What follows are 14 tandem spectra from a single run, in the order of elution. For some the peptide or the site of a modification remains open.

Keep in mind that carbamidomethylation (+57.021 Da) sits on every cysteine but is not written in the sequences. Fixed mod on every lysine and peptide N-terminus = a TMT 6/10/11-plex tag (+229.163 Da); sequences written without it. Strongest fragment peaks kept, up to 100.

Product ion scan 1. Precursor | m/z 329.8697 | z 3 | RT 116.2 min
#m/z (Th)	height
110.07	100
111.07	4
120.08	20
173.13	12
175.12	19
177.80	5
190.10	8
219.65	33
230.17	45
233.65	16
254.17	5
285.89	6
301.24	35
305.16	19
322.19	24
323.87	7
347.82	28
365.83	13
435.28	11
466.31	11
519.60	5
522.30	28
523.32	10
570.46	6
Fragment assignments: nothing assigned
Likeliest peptide: no confident match

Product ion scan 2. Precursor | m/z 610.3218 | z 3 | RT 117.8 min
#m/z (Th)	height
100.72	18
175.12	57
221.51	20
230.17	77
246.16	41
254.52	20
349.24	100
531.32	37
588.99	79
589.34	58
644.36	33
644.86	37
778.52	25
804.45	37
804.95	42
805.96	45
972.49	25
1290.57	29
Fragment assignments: nothing assigned
Likeliest peptide: not identified

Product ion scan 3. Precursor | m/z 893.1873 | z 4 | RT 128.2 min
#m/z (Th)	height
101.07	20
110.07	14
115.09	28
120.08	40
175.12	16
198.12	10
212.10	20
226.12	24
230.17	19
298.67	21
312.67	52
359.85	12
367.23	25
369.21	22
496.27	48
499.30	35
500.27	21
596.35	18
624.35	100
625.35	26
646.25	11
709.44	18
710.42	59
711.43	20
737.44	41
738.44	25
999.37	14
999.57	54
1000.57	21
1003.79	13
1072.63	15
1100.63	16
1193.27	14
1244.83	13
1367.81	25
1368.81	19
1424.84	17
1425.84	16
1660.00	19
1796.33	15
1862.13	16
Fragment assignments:
  110.07 H immonium
  120.08 F immonium
  175.12 y1
  312.67 b3^2
  367.23 b1
  369.21 b4^2
  496.27 b2
  499.30 y4
  596.35 a3 or y5-17
  624.35 b3
  625.35 b3 iso1
  709.44 a4
  710.42 y6
  711.43 y6 iso1
  737.44 b4
  738.44 b4 iso1
  999.57 b6
  1000.57 b6 iso1
  1072.63 a7
  1100.63 b7
  1367.81 y12
  1368.81 y12 iso1
  1424.84 y13
  1425.84 y13 iso1
Likeliest peptide: HEQIFDTPQGPNFNGPHGPGNQNFPNPINR, 90%
Elemental formula: C155[13C]4H230N47[15N]O47
Monoisotopic mass: 3568.7188 Da
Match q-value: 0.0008

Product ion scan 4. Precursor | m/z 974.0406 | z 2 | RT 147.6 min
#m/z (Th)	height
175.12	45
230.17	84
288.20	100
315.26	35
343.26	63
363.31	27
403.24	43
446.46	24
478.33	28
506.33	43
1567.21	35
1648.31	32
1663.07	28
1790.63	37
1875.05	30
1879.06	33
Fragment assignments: nothing assigned
Likeliest peptide: unknown

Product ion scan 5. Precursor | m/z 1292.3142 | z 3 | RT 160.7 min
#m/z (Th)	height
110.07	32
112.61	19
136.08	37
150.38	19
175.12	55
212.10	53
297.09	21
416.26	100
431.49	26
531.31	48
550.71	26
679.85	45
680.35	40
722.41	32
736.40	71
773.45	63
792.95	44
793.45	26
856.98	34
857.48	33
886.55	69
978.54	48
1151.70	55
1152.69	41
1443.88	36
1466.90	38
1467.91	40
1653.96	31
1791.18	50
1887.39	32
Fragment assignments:
  110.07 H immonium
  136.08 Y immonium
  175.12 y1
  297.09 b3^2
  416.26 y3
  531.31 y4
  679.85 b9^2
  736.40 b10^2
  773.45 y6
  792.95 b11^2
  856.98 b12^2
  886.55 y7
  978.54 b14^2
  1151.70 y9
  1152.69 y9 iso1
  1466.90 y12
  1467.91 y12 iso1
Likeliest peptide: SYIDRDSEYLLQENEPNLSLDQHLLEDLQR, 90%
Elemental formula: C165[13C]4H265N44[15N]O59
Monoisotopic mass: 3873.9224 Da
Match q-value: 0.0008

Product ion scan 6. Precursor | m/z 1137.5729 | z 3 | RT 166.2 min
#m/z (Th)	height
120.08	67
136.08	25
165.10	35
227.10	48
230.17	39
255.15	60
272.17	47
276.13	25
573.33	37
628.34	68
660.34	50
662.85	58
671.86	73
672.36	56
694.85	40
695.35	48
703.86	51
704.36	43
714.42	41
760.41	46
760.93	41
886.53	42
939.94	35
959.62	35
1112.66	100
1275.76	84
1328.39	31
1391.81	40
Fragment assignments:
  120.08 F immonium
  136.08 Y immonium
  255.15 y2-17
  272.17 y2
  573.33 y5
  660.34 b9^2
  703.86 b10^2
  760.41 b11^2
  886.53 y8
  1112.66 y10
  1275.76 y11
  1391.81 y24^2
Likeliest peptide: QRDTEM(ox)GQQSLLFQIDYPEIAEGIMPR, 90%
Elemental formula: C145[13C]4H237N38[15N]O48S2
Monoisotopic mass: 3409.6849 Da
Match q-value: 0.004

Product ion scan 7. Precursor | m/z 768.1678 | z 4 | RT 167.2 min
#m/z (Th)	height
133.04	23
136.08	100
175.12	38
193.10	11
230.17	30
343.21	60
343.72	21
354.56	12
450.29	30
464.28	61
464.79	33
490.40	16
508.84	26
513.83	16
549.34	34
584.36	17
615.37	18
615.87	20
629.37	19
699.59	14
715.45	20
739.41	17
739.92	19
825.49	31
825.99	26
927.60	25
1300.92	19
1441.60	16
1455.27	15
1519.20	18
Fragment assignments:
  136.08 Y immonium
  175.12 y1
  343.21 b1 or b4^2
  464.28 b6^2
  513.83 b7^2
  549.34 b8^2
  629.37 b9^2
  715.45 y11^2 or y17^3
  739.41 b11^2
  825.49 y13^2
  927.60 b6
  1300.92 y10
Likeliest peptide: IRADIEVACYGYEGIDAVKEALR, 90%
Elemental formula: C130[13C]8H223N33[15N]2O41S
Monoisotopic mass: 3068.6371 Da
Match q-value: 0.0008

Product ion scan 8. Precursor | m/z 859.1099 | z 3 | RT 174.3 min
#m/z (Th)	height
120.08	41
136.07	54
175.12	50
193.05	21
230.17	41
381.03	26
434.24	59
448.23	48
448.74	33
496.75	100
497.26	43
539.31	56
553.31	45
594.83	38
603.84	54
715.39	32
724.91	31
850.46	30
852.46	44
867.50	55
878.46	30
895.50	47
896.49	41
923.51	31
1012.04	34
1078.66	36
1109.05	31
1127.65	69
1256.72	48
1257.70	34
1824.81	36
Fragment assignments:
  120.08 F immonium
  136.07 Y immonium
  175.12 y1
  448.23 b6^2
  496.75 b7^2
  553.31 b8^2
  603.84 b9^2
  715.39 b5-17
  724.91 b11^2
  852.46 y7
  867.50 a6
  878.46 b6-17
  895.50 b6
  923.51 y8
  1127.65 y10
  1256.72 y11
  1257.70 y11 iso1
Likeliest peptide: DRSSGYPLTIEGFAYLWSGAR, 90%
Elemental formula: C115[13C]4H176N29[15N]O34
Monoisotopic mass: 2574.3070 Da
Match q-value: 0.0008

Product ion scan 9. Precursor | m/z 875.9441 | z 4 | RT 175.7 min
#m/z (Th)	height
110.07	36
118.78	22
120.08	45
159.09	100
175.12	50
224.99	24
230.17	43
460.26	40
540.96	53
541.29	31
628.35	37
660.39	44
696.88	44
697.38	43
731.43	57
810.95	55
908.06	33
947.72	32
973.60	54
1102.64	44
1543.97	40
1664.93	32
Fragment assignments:
  110.07 H immonium
  120.08 F immonium
  159.09 W immonium
  175.12 y1
  460.26 y4 or b2
  628.35 b11^2
  660.39 y6
  696.88 b12^2
  731.43 y7
  810.95 b14^2
  973.60 y9
  1102.64 y10
Likeliest peptide: ETSSALTHAGAHLDLSAFSSWEELASLGLDR, 90%
Elemental formula: C150[13C]4H239N40[15N]O52
Monoisotopic mass: 3499.7422 Da
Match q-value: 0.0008

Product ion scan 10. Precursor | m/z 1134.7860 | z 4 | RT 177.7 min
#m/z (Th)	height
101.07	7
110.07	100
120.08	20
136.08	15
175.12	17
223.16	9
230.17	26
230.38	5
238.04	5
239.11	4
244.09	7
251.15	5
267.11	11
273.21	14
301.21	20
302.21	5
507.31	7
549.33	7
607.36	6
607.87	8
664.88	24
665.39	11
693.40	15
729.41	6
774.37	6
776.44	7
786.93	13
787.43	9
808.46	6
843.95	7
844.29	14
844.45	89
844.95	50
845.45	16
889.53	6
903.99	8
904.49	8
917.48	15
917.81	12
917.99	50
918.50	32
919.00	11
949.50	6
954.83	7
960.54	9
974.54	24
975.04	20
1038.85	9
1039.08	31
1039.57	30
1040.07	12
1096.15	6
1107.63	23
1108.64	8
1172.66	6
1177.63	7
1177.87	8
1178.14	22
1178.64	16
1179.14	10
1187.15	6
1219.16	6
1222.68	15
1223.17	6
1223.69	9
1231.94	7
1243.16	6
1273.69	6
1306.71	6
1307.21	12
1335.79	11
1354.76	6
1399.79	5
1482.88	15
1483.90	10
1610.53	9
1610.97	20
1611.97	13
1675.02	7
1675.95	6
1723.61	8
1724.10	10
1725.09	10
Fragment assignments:
  110.07 H immonium
  120.08 F immonium
  136.08 Y immonium
  175.12 y1
  273.21 a1
  301.21 b1
  507.31 b5^2
  549.33 y5
  607.36 b7^2
  664.88 b8^2
  693.40 y7
  729.41 b9^2
  786.93 b10^2
  844.45 b11^2
  917.99 b12^2
  974.54 b13^2
  1039.08 b14^2
  1178.14 b16^2
  1306.71 b18^2
  1399.79 y13
  1482.88 y25^2
Likeliest peptide: APKEEAEDEDDFLEYDQEHIQFIDSM(ox)LMGSGAFVR, 55%; alternatively APKEEAEDEDDFLEYDQEHIQFIDSMLM(ox)GSGAFVR, 45%

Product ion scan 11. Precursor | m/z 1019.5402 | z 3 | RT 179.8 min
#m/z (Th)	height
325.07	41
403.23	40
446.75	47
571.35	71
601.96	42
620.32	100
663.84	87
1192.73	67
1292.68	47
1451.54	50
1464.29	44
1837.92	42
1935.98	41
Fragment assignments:
  325.07 y6^2
  403.23 b5^2
  446.75 b6^2
  571.35 b3
  620.32 b9^2
  663.84 b10^2
  1192.73 y11
Likeliest peptide: NLNPHSTMDSILGALAPYAVLSSSNVR, 90%
Elemental formula: C130[13C]4H219N36[15N]O42S
Monoisotopic mass: 3055.5964 Da
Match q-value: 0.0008

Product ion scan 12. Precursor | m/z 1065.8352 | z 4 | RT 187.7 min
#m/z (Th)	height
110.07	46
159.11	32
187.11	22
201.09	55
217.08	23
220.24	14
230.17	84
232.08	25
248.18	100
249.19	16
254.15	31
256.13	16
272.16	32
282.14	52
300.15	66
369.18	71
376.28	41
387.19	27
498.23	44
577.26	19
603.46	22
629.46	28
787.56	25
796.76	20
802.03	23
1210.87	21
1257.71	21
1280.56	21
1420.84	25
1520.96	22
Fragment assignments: nothing assigned
Likeliest peptide: not identified

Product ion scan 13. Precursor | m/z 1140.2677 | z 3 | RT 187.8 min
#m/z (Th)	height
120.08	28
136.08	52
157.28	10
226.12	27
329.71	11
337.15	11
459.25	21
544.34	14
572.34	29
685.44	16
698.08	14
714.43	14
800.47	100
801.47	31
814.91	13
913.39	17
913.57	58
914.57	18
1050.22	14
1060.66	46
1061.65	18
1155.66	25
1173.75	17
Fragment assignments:
  120.08 F immonium
  136.08 Y immonium
  459.25 b2
  544.34 a3
  572.34 b3
  685.44 b4
  800.47 b5
  801.47 b5 iso1
  913.57 b6
  914.57 b6 iso1
  1060.66 b7
  1061.65 b7 iso1
  1155.66 y9 or b8-18
  1173.75 b8
Likeliest peptide: DNIIDLFLYQPQYLNAIQTMCPHILR, 90%
Elemental formula: C153[13C]4H245N38[15N]O42S2
Monoisotopic mass: 3417.7780 Da
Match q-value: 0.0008

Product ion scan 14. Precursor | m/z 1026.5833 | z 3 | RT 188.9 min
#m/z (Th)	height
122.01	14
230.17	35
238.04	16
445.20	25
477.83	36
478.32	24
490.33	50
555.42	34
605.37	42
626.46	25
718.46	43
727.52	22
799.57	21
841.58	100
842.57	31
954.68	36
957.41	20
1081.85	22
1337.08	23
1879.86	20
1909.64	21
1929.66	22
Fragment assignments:
  477.83 b7^2
  490.33 y3
  555.42 b3
  605.37 y4
  626.46 b4
  718.46 y5
  727.52 b5
  799.57 y6-18
  841.58 b6
  842.57 b6 iso1
  954.68 b7
Likeliest peptide: IVIATNIAETSITIDDVVYVIDGGK, 90%
Elemental formula: C133[13C]8H235N29[15N]2O44
Monoisotopic mass: 3076.7313 Da
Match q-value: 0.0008

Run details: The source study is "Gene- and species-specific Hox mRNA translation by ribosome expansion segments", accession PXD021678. Sample from Mus musculus. Experimental condition: strain: FVB; material: embryo lysate; time: embryonic day 11.5; extract: 4xS1m aptamer RNA pulldown, RNase A eluate. Proteins were subjected to digestion with trypsin. Run on LTQ Orbitrap Elite, fragmented with HCD. Fragments were measured at unit resolution, so match them within 0.5 m/z.